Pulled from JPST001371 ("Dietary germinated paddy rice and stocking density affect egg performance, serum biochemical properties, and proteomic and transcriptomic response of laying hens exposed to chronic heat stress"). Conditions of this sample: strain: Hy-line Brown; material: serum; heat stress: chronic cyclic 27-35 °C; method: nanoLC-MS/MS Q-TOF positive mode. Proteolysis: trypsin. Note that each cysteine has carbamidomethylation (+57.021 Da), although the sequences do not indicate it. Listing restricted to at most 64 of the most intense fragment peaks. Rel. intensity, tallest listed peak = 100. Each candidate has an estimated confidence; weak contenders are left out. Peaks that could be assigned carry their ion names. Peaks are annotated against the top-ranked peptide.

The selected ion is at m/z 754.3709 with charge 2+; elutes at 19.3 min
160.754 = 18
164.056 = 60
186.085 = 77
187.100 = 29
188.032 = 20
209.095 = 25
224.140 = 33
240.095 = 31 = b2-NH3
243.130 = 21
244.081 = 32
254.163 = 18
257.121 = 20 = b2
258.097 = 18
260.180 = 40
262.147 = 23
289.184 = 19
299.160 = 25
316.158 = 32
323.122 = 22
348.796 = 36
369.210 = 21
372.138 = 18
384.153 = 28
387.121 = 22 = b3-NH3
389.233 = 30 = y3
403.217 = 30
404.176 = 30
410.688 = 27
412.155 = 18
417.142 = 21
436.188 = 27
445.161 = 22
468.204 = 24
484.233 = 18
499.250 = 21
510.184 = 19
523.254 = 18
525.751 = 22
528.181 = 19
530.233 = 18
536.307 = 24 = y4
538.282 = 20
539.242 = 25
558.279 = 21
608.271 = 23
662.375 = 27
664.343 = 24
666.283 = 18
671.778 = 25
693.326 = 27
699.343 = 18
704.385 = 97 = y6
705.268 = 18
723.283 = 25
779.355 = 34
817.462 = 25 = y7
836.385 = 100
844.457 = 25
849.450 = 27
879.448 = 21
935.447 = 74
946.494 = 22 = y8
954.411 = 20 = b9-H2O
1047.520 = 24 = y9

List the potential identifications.
QQM(ox)GTELPAFLEK, 99%

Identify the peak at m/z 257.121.
m/z 257.121 represents b2, namely the first 2 residues (QQ), charge 1+.

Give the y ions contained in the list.
y3, y4, y6, y7, y8 and y9.